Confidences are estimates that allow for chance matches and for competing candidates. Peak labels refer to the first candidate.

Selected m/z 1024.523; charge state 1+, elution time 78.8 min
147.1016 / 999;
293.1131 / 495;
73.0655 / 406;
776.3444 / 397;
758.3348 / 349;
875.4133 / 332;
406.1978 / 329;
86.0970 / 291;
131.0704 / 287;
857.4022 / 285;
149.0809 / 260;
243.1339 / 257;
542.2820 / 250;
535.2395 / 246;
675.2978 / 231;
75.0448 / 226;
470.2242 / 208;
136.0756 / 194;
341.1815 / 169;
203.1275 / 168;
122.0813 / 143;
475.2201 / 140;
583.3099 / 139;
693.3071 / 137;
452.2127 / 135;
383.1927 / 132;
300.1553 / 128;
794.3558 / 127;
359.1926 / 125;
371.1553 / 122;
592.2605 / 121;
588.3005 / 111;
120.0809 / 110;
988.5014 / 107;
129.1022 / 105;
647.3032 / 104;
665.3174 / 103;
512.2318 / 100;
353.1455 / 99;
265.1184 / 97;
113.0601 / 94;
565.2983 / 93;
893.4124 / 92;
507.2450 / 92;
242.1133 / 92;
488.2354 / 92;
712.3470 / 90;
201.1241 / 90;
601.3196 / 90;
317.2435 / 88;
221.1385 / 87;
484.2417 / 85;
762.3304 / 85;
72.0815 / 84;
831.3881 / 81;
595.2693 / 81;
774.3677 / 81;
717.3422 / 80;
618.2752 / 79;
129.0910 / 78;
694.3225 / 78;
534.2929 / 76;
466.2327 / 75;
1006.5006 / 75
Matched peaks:
- b(2)+, 293.1131
- b(3)+, 406.1978
- b(4)+, 535.2395
- b(5)+, 592.2605
- b(6)+, 693.3071
- b(7)+, 794.3558
- y(6)-H2O+, 601.3196
- b(6)-H2O+, 675.2978
- b(7)-H2O+, 776.3444
- b(8)-H2O+, 875.4133
- a(2)+, 265.1184
- a(4)+, 507.2450
- a(6)+, 665.3174
- precursor-H2O+, 1006.5006
- internal LEG, 300.1553
- internal GTTV, 359.1926
- imm(V), 72.0815
- imm(L/I), 86.0970
- imm(Y), 136.0756
Peptide: YELEGTTVL 99%
Modified residues: none
Theoretical neutral mass: 1023.5124 Da
Backbone bonds with an ion: 6 of 8
Protein: Protein mono-ADP-ribosyltransferase PARP14 (PARP14, Q460N5)
Observed mass: 1023.516 Da

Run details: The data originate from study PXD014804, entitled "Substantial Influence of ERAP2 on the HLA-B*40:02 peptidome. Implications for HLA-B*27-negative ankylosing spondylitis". The sample is from Homo sapiens. Sample details: strain: HMy2.C1R transfected with HLA-B*40:02; material: B lymphoblastoid cells; extract: HLA class I-bound peptides (W6/32 immunoaffinity, acid elution). Keep in mind that nobody digested this sample with a protease before measuring it. Fragmentation: HCD; instrument: Q Exactive.